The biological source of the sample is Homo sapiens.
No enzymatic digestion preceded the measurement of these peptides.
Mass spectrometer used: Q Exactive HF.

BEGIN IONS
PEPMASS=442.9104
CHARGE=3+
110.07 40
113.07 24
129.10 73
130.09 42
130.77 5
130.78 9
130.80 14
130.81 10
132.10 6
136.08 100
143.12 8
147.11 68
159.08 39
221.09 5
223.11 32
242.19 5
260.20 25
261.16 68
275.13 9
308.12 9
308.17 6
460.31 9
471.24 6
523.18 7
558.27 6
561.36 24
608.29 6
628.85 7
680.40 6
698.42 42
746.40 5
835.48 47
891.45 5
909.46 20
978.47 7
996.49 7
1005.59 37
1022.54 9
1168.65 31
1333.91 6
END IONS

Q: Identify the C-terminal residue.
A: K (lysine).

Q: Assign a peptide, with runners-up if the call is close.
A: ASYGLHHTSLLK (prob. 99%)

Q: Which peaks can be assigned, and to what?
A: y1 = 147.11; y2 = 260.20; y4 = 460.31; y5 = 561.36; y6 = 698.42; y7 = 835.48; y9 = 1005.59; y10 = 1168.65; b2 = 159.08; y1-H2O = 129.10; y1-NH3 = 130.09; y2-H2O = 242.19; y6-H2O = 680.40; internal YG = 221.09; internal HH = 275.13; internal SYG = 308.12; internal GLH = 308.17; internal YGLH = 471.24; H immonium = 110.07; Y immonium = 136.08

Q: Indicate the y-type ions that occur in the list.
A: y1, y2, y4, y5, y6, y7, y9 and y10.

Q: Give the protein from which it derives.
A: Sphingomyelin phosphodiesterase 4 (SMPD4, Q9NXE4), residues 266 to 277.

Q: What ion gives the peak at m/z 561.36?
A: For m/z 561.36, the assignment is y5: the last 5 residues (TSLLK), charge 1+.

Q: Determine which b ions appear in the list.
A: b2.